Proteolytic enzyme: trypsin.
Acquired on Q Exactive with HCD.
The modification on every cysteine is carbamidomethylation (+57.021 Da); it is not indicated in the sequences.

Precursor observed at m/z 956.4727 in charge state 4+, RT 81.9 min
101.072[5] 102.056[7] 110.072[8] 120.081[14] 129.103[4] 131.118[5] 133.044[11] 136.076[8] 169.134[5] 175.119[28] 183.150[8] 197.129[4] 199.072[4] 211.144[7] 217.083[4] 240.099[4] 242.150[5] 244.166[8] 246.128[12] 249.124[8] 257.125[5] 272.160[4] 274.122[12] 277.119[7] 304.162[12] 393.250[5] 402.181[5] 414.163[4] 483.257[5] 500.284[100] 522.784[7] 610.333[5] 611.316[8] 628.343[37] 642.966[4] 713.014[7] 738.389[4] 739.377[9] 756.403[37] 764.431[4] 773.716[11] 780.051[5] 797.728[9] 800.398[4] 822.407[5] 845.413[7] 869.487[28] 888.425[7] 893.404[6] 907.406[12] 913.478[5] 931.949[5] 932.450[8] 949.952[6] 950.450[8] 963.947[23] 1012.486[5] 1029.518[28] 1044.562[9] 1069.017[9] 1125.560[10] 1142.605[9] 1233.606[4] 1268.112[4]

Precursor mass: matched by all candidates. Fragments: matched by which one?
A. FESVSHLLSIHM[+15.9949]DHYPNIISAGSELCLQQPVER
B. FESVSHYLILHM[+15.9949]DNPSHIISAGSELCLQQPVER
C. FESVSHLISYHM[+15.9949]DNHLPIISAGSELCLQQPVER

C, i.e. FESVSHLISYHM[+15.9949]DNHLPIISAGSELCLQQPVER.

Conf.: 99%
Identified fragments: {"y4": 500.284, "y5": 628.343, "y6": 756.403, "y8": 1029.518, "y7": 869.487, "y1": 175.119, "b16²⁺": 963.947, "imm(F)": 120.081, "int LC-CO": 246.128, "y2": 304.162, "int LC": 274.122, "b15²⁺": 907.406, "imm(C(cam))": 133.044, "b19²⁺": 1125.560, "y9": 1142.605, "b18²⁺": 1069.017, "y6-NH3": 739.377, "int LP-CO": 183.150, "a2": 249.124, "imm(Y)": 136.076, "y5-NH3": 611.316, "imm(H)": 110.072, "b18³⁺": 713.014, "b2": 277.119, "imm(E)": 102.056, "int LP": 211.144, "int LQ": 242.150, "imm(Q)": 101.072, "y5-H2O": 610.333, "int CLQ": 402.181, "b8": 913.478, "y4-NH3": 483.257, "b22³⁺": 822.407, "int QQ": 257.125, "int PV-CO": 169.134, "int ISA": 272.160, "y6-H2O": 738.389, "b23-NH3²⁺": 1268.112, "b16³⁺": 642.966, "b7": 800.398, "int PV": 197.129, "int ES-H2O": 199.072, "int ES": 217.083}